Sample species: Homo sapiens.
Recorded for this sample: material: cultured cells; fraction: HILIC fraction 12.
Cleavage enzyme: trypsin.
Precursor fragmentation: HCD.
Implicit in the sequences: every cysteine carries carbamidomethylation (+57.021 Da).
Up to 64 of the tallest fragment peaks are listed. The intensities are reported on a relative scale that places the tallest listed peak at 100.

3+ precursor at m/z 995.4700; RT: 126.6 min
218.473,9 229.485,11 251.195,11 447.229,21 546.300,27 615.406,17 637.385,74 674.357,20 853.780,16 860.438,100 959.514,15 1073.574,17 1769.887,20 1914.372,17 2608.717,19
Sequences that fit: {"GFTPAQFQAALDEYEELN[+0.9840]VWQVNASR": "20%", "GFTPAQFQ[+0.9840]AALDEYEELNVWQVNASR": "15%", "GFTPAQ[+0.9840]FQAALDEYEELNVWQVNASR": "15%", "GFTPAQFQAALDEYEELNVWQVNASR selected as M+1": "5%"}
Precursor neutral mass: 2983.388 Da
Labelled peaks (top candidate):
218.473,9(none) 229.485,11(none) 251.195,11(none) 447.229,21(y(4)) 546.300,27(y(5)) 615.406,17(none) 637.385,74(none) 674.357,20(y(6)) 853.780,16(none) 860.438,100(y(7)) 959.514,15(y(8)) 1073.574,17(none) 1769.887,20(none) 1914.372,17(none) 2608.717,19(none)